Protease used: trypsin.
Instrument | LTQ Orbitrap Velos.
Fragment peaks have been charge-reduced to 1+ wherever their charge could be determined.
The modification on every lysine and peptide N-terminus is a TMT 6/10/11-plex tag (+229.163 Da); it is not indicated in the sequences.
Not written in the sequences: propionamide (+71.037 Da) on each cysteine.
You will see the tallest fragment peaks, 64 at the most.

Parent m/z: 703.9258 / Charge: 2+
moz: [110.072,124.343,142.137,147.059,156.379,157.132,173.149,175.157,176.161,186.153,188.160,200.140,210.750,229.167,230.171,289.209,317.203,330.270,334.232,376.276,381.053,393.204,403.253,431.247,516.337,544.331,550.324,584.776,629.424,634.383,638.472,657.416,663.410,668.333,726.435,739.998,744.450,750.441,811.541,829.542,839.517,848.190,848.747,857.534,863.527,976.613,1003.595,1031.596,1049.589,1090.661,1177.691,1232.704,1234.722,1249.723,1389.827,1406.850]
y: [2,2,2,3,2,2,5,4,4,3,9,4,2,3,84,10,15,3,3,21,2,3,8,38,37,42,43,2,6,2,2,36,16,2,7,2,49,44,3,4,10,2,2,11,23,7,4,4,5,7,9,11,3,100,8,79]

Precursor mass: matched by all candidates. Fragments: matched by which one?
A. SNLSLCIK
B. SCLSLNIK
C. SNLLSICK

Answer: C
Matched b and y ion counts: 10 for A, 4 for B and 13 for C.

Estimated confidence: 0.99
Peak identities:
| m/z | ion |
|---|---|
| 230.17 | intact tag |
| 1406.85 | prec |
| 744.45 | b5 |
| 750.44 | y4 |
| 550.32 | y2 |
| 544.33 | b3 |
| 431.25 | b2 |
| 516.34 | a3 |
| 657.42 | b4 |
| 863.53 | y5 |
| 376.28 | y1 |
| 663.41 | y3 |
| 317.20 | b1 |
| 857.53 | b6 |
| 839.52 | b6-H2O |
| 289.21 | a1 |
| 403.25 | a2 |
| 1090.66 | y7 |
| 726.44 | b5-H2O |
| 976.61 | y6 |
| 629.42 | a4 |
| 829.54 | a6 |